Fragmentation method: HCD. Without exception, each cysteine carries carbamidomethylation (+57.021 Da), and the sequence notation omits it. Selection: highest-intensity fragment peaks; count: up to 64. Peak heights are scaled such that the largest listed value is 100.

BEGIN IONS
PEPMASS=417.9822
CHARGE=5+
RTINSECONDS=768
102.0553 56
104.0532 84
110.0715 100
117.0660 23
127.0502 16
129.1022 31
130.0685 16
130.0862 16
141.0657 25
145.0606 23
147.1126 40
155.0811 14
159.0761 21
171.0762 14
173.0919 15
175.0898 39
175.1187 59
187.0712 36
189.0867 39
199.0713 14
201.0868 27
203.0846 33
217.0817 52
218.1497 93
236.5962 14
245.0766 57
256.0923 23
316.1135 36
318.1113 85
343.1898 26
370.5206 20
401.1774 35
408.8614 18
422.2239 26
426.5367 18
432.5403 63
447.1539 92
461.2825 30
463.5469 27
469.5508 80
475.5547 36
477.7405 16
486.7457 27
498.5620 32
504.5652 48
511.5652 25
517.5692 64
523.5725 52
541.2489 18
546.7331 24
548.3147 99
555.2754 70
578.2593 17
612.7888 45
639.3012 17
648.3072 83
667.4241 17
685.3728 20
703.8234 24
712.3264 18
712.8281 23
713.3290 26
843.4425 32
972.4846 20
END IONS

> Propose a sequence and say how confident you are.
{"MADEAGSEADHEGTHSTKRG": "secure, 99%"}

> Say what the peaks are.
imm. E (102.0553), imm. M (104.0532), imm. H (110.0715), internal GS-28 (117.0660), internal GS-18 (127.0502), internal GT-18 (141.0657), internal GS (145.0606), internal GT (159.0761), internal ST-18 (171.0762), internal EA-28 (173.0919), a2 (175.0898), internal AD (187.0712), internal ST (189.0867), internal SE-18 (199.0713), internal EA (201.0868), b2 (203.0846), internal SE (217.0817), internal DE (245.0766), internal ADE (316.1135), b3 (318.1113), y6^2 (343.1898), y10^3 (370.5206), y11^3 (408.8614), y8^2 (422.2239), y12^3 (432.5403), b4 (447.1539), y4 (461.2825), y13^3 (475.5547), y9-18^2 (477.7405), y9^2 (486.7457), y14^3 (504.5652), y15^3 (523.5725), y5 (548.3147), y10^2 (555.2754), y11^2 (612.7888), y12-18^2 (639.3012), y12^2 (648.3072), y6 (685.3728), y13-18^2 (703.8234), y13^2 (712.8281), y13^2 M+1 (713.3290), y8 (843.4425), y9 (972.4846)

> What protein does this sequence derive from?
Fibrinogen alpha chain (FGA, P02671), residues 603 to 622.

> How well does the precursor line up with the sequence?
The mass error is -3.4 ppm, as the calculated m/z is 417.9836.

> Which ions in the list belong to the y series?
y4, y5, y6, y8, y9, y10, y11, y12, y13, y14 and y15.